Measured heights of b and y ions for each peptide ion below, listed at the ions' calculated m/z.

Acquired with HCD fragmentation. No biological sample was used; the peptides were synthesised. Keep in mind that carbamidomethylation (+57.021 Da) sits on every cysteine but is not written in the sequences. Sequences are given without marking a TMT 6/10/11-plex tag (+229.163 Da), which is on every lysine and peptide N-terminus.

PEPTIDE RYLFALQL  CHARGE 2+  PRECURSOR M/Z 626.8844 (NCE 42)
[132.102:210] [y1]
[260.160:100] [y2]
[386.271:190] [b1]
[405.247:660] [b4++]
[440.766:1000] [b5++]
[497.308:250] [b6++]
[549.335:80] [b2]
[561.337:150] [b7++]
[662.419:170] [b3]
[809.487:570] [b4]
[880.524:830] [b5]
[993.608:210] [b6]

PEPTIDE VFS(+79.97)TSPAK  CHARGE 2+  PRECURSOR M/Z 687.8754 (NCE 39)
[329.239:1000] [b1]
[376.276:740] [y1]
[447.313:110] [y2]
[476.307:360] [b2]
[544.366:950] [y3]
[631.398:320] [y4]
[732.445:180] [y5]

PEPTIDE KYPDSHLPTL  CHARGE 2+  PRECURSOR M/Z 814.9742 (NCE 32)
[233.150:50] [y2]
[330.202:250] [y3]
[443.286:40] [y4]
[525.305:60] [b5++]
[580.345:100] [y5]
[587.428:40] [b1]
[593.835:1000] [b6++]
[650.377:890] [b7++]
[667.377:30] [y6]
[698.903:30] [b8++]
[749.427:40] [b9++]
[750.491:40] [b2]
[962.571:110] [b4]
[1049.603:40] [b5]
[1186.662:110] [b6]
[1299.746:120] [b7]

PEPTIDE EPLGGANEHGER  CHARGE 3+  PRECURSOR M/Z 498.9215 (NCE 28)
[175.119:111] [y1]
[249.625:222] [y4++]
[359.213:111] [b1]
[361.183:333] [y3]
[371.167:222] [y6++]
[435.197:111] [y8++]
[456.266:111] [b2]
[463.707:111] [y9++]
[498.242:1000] [y4]
[567.791:111] [b9++]
[568.776:111] [y11++]
[627.284:111] [y5]
[683.393:333] [b5]
[741.327:222] [y6]
[754.430:222] [b6]

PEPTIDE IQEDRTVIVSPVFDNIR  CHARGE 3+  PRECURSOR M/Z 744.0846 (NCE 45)
[175.119:1000] [y1]
[288.203:160] [y2]
[343.254:420] [b1]
[402.246:1000] [y3]
[436.245:150] [b5++]
[471.313:340] [b2]
[486.769:110] [b6++]
[517.273:100] [y4]
[536.303:200] [b7++]
[592.845:250] [b8++]
[600.355:220] [b3]
[642.380:120] [b9++]
[664.341:150] [y5]
[685.896:130] [b10++]
[715.382:390] [b4]
[734.422:60] [b11++]
[758.436:40] [y13++]
[763.410:80] [y6]
[783.956:30] [b12++]
[860.462:250] [y7]
[871.484:40] [b5]
[915.004:10] [b14++]
[947.495:210] [y8]
[972.531:30] [b6]
[1028.568:80] [b16++]
[1046.563:160] [y9]
[1071.600:40] [b7]
[1159.647:90] [y10]
[1184.684:50] [b8]
[1258.715:40] [y11]
[1283.752:20] [b9]
[1359.763:40] [y12]
[1370.784:20] [b10]

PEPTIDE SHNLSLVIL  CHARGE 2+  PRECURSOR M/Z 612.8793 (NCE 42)
[245.186:98] [y2]
[317.202:49] [b1]
[341.198:731] [b4++]
[384.714:1000] [b5++]
[441.256:73] [b6++]
[454.261:415] [b2]
[568.304:341] [b3]
[681.388:146] [b4]
[768.420:366] [b5]
[881.504:171] [b6]
[980.573:49] [b7]

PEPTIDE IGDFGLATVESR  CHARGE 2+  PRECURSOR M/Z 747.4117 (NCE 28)
[175.119:220] [y1]
[262.151:880] [y2]
[343.254:310] [b1]
[400.276:60] [b2]
[515.303:1000] [b3]
[662.371:130] [b4]
[719.393:100] [b5]
[832.477:200] [b6]
[903.514:110] [b7]
[979.521:750] [y9]
[1004.561:100] [b8]
[1103.630:80] [b9]
[1151.569:280] [y11]
[1232.672:300] [b10]
[1319.704:60] [b11]

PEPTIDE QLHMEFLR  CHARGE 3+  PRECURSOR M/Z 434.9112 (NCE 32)
[120.081:90] [imm. F]
[175.119:430] [y1]
[288.203:60] [y2]
[304.690:530] [b3++]
[358.229:790] [b1]
[416.710:130] [y6++]
[434.731:310] [b5++]
[471.313:1000] [b2]
[508.265:70] [b6++]
[564.314:610] [y4]
[608.372:260] [b3]
[695.354:910] [y5]
[832.413:90] [y6]
[945.497:40] [y7]

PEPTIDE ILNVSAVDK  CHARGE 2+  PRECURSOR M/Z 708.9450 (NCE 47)
[343.254:1000] [b1]
[376.276:800] [y1]
[456.338:510] [b2]
[491.303:230] [y2]
[570.381:740] [b3]
[590.371:120] [y3]
[661.408:90] [y4]
[669.450:150] [b4]
[748.440:130] [y5]
[756.482:170] [b5]
[827.519:100] [b6]
[847.509:40] [y6]
[926.587:10] [b7]
[961.552:30] [y7]
[1041.614:10] [b8]
[1074.636:30] [y8]

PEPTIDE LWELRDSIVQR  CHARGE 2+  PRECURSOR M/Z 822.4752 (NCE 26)
[175.119:694] [y1]
[303.178:56] [y2]
[343.254:222] [b1]
[402.246:56] [y3]
[493.791:83] [y8++]
[521.798:56] [b6++]
[529.334:83] [b2]
[558.312:28] [y9++]
[602.362:1000] [y5]
[621.856:56] [b8++]
[651.352:111] [y10++]
[658.376:306] [b3]
[717.389:167] [y6]
[735.419:278] [b10++]
[771.460:83] [b4]

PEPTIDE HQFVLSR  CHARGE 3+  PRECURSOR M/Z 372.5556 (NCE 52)
[175.119:1000] [y1]
[184.118:510] [b1++]
[248.147:100] [b2++]
[262.151:350] [y2]
[367.229:1000] [b1]
[375.235:260] [y3]
[474.303:100] [y4]
[495.288:100] [b2]

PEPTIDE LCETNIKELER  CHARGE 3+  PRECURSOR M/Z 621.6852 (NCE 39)
[175.119:1000] [y1]
[304.162:70] [y2]
[343.254:290] [b1]
[417.246:260] [y3]
[452.277:50] [y5++]
[503.285:180] [b2]
[508.819:40] [y6++]
[546.288:70] [y4]
[565.840:60] [y7++]
[616.364:290] [y8++]
[632.328:230] [b3]
[659.384:240] [b7++]
[680.885:50] [y9++]
[723.905:370] [b8++]
[733.375:100] [b4]
[760.901:280] [y10++]
[780.447:110] [b9++]
[844.968:360] [b10++]
[847.418:200] [b5]
[903.546:40] [y5]
[960.502:60] [b6]
[1016.630:10] [y6]
[1130.673:20] [y7]
[1231.721:20] [y8]
[1360.763:10] [y9]
[1520.794:10] [y10]

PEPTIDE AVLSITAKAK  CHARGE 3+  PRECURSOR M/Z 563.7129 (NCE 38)
[301.207:550] [b1]
[376.276:1000] [y1]
[400.276:560] [b2]
[402.789:140] [y3++]
[438.308:200] [y4++]
[447.313:370] [y2]
[488.831:260] [y5++]
[513.360:360] [b3]
[545.373:230] [y6++]
[588.889:470] [y7++]
[600.392:380] [b4]
[621.913:210] [b8++]
[645.431:490] [y8++]
[657.431:110] [b9++]
[694.966:490] [y9++]
[713.476:210] [b5]
[804.571:80] [y3]
[814.524:90] [b6]
[875.608:100] [y4]
[976.656:170] [y5]
[1176.772:100] [y7]